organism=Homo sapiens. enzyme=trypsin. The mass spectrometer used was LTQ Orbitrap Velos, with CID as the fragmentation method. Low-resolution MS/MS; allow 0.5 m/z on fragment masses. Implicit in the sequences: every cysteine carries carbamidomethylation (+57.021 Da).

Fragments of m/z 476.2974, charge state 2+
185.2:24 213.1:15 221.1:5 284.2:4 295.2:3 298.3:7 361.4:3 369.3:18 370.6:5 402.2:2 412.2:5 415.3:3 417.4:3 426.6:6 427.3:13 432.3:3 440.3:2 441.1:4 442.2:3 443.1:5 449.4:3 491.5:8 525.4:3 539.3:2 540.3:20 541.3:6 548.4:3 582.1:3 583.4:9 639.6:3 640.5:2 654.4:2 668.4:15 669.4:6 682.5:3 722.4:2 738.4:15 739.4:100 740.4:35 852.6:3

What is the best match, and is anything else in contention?
1) VIAQLEIR(+10.01): 0.99

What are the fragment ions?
{"298.3": "y2", "427.3": "y3", "540.3": "y4", "668.4": "y5", "739.4": "y6", "852.6": "y7", "213.1": "b2", "284.2": "b3", "412.2": "b4", "525.4": "b5", "654.4": "b6", "722.4": "y6-NH3", "185.2": "y1 or a2", "541.3": "y4 isotope", "669.4": "y5 isotope", "740.4": "y6 isotope"}

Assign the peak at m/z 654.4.
The peak at m/z 654.4 is the ion b6, which here means the first 6 residues (VIAQLE), charge 1+.

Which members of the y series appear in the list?
y2, y3, y4, y5, y6 and y7.

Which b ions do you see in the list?
b2, b3, b4, b5 and b6.